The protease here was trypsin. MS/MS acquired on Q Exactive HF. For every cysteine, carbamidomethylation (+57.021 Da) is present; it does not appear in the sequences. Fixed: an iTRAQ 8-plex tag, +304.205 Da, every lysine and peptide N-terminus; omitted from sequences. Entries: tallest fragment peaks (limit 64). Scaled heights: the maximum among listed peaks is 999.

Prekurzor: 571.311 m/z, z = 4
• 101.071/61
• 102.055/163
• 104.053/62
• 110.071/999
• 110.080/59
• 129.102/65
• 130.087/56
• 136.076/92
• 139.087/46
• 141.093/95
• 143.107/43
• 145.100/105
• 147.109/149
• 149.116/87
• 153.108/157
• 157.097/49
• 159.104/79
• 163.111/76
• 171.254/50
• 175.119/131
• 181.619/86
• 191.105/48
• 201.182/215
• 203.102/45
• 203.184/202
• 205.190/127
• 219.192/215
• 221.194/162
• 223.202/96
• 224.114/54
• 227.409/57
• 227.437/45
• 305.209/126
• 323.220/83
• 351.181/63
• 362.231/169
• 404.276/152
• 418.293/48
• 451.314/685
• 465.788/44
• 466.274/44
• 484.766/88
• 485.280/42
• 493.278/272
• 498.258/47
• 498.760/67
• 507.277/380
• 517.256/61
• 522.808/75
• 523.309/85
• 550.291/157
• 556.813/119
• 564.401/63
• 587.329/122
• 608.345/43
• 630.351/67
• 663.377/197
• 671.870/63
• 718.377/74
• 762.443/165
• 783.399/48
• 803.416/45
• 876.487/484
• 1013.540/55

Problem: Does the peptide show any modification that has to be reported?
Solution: No modification to report.

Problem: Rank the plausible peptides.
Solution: {"GMGLVNHVFTEDNLK": "99%"}

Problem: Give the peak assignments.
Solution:
* 102.055 = Imm-E
* 104.053 = Imm-M
* 110.071 = Imm-H
* 305.209 = intact tag
* 362.231 = b1
* 451.314 = y1
* 493.278 = b2
* 498.760 = b7-NH3(2+)
* 507.277 = b7(2+)
* 550.291 = b3
* 556.813 = b8(2+)
* 564.401 = y2
* 630.351 = b9(2+)
* 663.377 = b4
* 671.870 = b10-H2O(2+)
* 762.443 = b5
* 876.487 = b6
* 1013.540 = b7